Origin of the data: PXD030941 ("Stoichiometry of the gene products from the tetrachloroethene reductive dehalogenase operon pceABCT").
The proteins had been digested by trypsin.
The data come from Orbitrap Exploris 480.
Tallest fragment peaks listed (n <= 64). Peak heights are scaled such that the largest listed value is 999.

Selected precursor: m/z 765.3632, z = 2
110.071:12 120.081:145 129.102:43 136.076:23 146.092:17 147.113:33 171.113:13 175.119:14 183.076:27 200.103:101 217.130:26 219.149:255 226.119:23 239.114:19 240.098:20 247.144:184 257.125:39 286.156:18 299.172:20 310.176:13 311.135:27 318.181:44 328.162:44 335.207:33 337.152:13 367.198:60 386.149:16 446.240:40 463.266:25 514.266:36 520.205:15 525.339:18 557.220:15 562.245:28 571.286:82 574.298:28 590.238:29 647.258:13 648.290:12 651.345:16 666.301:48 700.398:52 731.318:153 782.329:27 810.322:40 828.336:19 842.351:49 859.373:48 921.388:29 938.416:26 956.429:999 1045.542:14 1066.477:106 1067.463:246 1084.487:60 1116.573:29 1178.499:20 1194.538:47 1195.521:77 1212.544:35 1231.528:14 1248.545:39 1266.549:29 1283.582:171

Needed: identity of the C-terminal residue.
Lysine [K].

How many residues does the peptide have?
13 amino acid residues.

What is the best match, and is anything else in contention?
FVAQQPQC(+57.02)GFGYK
Assignment confidence: confident

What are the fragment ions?
imm F (120.08), y1-H2O (129.10), imm Y (136.08), y1 (147.11), VA internal (171.11), AQ internal (200.10), a2 (219.15), QP internal (226.12), b2 (247.14), QQ internal (257.13), VAQ internal (299.17), y2 (310.18), b3 (318.18), AQQ internal (328.16), y3 (367.20), PQC(+57.02) internal (386.15), b4 (446.24), y4 (514.27), y5 (571.29), b5 (574.30), PQC(+57.02)GF internal (590.24), PQC(+57.02)GFG internal (647.26), y6 (731.32), y7-NH3 (842.35), y7 (859.37), y8 (956.43), y9-NH3 (1067.46), y9 (1084.49), y10-NH3 (1195.52), y10 (1212.54), y11-NH3 (1266.55), y11 (1283.58)